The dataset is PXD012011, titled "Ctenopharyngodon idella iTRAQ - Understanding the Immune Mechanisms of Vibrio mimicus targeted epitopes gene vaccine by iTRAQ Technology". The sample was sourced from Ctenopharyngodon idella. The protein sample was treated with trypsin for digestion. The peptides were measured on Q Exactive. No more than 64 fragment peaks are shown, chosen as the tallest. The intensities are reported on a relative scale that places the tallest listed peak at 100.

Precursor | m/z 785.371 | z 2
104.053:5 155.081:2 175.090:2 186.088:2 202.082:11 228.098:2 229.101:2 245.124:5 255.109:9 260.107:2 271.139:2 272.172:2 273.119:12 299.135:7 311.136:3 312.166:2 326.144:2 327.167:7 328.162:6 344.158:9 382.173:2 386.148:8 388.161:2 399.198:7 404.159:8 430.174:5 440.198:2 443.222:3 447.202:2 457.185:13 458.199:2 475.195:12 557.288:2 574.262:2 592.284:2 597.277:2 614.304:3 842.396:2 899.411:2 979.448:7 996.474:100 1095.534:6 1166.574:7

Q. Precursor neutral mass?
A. Multiplying (m/z − 1.00728) by 2 gives a neutral mass of 1568.727 Da.

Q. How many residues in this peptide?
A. The peptide is 17 residues long.

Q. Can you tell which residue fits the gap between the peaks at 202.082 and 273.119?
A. The two peaks differ by 71.037; this matches alanine (A), residue mass 71.037.

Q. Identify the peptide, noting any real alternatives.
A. {"SGGAMAVPGPMGPMGPR": "99%"}

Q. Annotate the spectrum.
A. 996.47 (y10), 457.19 (b6-H2O), 273.12 (b4), 475.20 (b6), 202.08 (b3), 255.11 (b4-H2O), 404.16 (b5), 386.15 (b5-H2O), 979.45 (y10-NH3), 1166.57 (y12), 1095.53 (y11), 245.12 (a4), 104.05 (imm M), 614.30 (y6), 229.10 (internal PM), 597.28 (y6-NH3), 899.41 (y9), 186.09 (internal GGA), 447.20 (a6), 312.17 (y3-NH3), 260.11 (internal GAM), 155.08 (internal PG), 842.40 (y8), 574.26 (b7), 440.20 (internal PGPMG), 272.17 (y2), 557.29 (y5)

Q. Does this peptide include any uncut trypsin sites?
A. No missed cleavages.